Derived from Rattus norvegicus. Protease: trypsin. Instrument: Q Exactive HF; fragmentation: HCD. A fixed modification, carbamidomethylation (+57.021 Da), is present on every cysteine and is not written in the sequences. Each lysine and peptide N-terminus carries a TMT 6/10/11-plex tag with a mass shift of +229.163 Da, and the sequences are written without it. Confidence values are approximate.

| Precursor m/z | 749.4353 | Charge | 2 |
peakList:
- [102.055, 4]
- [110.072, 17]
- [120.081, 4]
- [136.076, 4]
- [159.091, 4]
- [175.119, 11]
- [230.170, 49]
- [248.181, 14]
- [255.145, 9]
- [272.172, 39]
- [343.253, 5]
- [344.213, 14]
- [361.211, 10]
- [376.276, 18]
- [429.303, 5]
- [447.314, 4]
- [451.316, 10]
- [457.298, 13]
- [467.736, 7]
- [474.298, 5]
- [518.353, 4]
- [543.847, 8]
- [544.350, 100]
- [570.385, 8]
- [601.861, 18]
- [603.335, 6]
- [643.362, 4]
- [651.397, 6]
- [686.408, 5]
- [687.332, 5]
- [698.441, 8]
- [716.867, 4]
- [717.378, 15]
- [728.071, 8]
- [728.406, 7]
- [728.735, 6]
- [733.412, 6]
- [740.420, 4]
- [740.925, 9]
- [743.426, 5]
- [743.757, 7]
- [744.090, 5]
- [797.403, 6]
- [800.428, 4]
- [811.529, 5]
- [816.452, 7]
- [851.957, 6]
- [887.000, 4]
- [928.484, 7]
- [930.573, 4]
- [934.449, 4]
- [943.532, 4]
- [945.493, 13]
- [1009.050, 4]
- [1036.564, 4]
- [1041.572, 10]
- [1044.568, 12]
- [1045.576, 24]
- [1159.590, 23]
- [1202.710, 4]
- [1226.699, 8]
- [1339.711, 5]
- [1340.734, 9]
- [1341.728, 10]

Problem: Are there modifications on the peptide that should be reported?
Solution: No, none.

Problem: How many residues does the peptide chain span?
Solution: 11 amino acid residues.

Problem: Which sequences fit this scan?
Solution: NIIQLSAQEPR, 0.99

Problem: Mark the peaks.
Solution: 102.055 is Imm-E, 175.119 is y1, 230.170 is intact tag, 255.145 is y2-NH3, 272.172 is y2, 344.213 is b1, 429.303 is a2, 457.298 is b2, 570.385 is b3, 698.441 is b4, 740.925 is parent-NH3 2+, 800.428 is y7, 811.529 is b5, 928.484 is y8, 1041.572 is y9, 1226.699 is b9

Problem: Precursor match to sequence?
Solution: Theoretical m/z 749.4330; mass error +3.1 ppm.

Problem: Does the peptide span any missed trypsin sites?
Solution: No site was missed.

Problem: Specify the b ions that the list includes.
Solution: b1, b2, b3, b4, b5 and b9.